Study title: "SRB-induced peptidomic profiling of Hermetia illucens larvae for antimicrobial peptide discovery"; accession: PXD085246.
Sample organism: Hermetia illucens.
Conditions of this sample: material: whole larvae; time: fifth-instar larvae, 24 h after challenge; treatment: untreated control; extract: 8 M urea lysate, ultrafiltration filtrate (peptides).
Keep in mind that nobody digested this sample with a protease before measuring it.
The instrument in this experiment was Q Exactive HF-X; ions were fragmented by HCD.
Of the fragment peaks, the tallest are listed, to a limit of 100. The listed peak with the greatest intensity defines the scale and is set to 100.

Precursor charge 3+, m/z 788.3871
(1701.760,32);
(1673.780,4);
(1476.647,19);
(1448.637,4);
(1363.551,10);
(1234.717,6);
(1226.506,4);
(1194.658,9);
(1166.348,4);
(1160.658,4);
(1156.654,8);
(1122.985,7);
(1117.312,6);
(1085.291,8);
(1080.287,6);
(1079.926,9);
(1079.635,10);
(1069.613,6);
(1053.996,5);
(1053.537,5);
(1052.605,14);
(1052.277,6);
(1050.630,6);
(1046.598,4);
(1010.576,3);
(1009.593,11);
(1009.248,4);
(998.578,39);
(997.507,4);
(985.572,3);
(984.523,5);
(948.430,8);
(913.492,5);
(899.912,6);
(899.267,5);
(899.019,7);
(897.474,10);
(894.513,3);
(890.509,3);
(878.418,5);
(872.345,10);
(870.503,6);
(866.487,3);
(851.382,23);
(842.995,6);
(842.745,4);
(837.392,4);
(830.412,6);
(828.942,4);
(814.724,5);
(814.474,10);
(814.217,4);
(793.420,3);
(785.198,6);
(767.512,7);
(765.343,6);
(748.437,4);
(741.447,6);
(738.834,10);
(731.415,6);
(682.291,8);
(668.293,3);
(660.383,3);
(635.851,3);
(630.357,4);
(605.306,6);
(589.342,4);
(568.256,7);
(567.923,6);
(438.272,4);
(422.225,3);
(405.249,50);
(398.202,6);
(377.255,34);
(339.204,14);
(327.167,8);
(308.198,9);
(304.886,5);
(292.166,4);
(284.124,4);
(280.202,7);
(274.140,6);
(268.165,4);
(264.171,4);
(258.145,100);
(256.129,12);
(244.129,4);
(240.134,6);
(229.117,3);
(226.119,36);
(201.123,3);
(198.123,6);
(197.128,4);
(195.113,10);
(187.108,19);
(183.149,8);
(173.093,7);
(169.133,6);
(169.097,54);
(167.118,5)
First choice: TADENGFHPEGAHLPQPPPIPAA
Match confidence: probable
Alternatives: none in contention
Mods: none
Intensity explained: 35%
Cleavages seen: 9 of 22
Protein match: Uncharacterized protein (HERILL_LOCUS13176, A0A7R8YZ13)
Precursor neutral mass: 2362.139 Da
Interpreted peaks: [(258.145, "y3"), (173.093, "b2"), (872.345, "b8"), (1226.506, "b12"), (1363.551, "b13"), (682.291, "b13(2+)"), (1476.647, "b14"), (738.834, "b14(2+)"), (1701.760, "b16"), (851.382, "b16(2+)"), (899.912, "b17(2+)"), (948.430, "b18(2+)"), (240.134, "y3-H2O"), (284.124, "PEG internal"), (292.166, "PPP internal"), (308.198, "PPI internal"), (339.204, "LPQ internal"), (405.249, "PPPI internal"), (605.306, "PEGAHL internal"), (630.357, "PQPPPI internal")]